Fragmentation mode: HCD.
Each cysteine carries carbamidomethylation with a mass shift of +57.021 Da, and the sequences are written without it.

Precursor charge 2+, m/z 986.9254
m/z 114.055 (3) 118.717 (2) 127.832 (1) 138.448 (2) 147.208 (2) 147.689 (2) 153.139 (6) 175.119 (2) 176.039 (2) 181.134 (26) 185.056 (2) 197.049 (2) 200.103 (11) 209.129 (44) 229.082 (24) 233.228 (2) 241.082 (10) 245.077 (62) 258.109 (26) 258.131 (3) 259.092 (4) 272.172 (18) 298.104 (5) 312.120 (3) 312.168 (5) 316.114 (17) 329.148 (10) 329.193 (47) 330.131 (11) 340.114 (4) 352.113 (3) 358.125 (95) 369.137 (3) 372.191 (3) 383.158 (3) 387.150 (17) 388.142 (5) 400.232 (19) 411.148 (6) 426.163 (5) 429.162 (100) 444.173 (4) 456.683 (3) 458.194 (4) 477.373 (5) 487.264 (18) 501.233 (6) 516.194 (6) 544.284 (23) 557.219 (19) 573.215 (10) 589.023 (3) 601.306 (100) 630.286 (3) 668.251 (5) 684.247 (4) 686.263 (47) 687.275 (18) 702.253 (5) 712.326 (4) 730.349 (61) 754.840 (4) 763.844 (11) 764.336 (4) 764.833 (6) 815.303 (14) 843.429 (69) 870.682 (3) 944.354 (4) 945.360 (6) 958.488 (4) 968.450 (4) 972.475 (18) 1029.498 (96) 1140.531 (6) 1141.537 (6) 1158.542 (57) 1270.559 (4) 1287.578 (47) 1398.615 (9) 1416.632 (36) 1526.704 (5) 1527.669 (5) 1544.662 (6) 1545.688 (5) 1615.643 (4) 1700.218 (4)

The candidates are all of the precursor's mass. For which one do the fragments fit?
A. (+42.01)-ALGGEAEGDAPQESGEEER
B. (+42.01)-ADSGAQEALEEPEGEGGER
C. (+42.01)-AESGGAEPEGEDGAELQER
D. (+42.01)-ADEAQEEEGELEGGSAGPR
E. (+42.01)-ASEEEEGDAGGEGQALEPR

Best fit: D
The number of matched b and y ions is 2 for A, 5 for B, 5 for C, 22 for D and 4 for E.

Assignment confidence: firm
Peak assignments: {"429.162": "b4", "601.306": "y7", "1029.498": "y11", "358.125": "b3", "843.429": "y9", "245.077": "internal DE", "730.349": "y8", "1158.542": "y12", "329.193": "y3", "686.263": "b6", "1287.578": "y13", "1416.632": "y14", "258.109": "internal QE", "229.082": "b2", "544.284": "y6", "400.232": "y4", "557.219": "b5", "972.475": "y10", "272.172": "y2", "487.264": "y5", "387.150": "internal QEE", "316.114": "internal DEA", "815.303": "b7", "200.103": "internal AQ", "330.131": "a3", "763.844": "y15-H2O^2", "241.082": "internal EE-H2O", "329.148": "internal EAQ", "1398.615": "y14-H2O", "516.194": "internal QEEE", "411.148": "b4-H2O", "764.833": "y15-NH3^2 13C", "1141.537": "y12-H2O 13C", "1140.531": "y12-H2O", "668.251": "b6-H2O", "1527.669": "y15-NH3", "312.168": "y3-NH3", "298.104": "internal DEA-H2O", "764.336": "y15-NH3^2", "1270.559": "y13-NH3", "944.354": "b8", "259.092": "internal EE", "340.114": "b3-H2O", "444.173": "internal DEAQ", "114.055": "b1", "175.119": "y1"}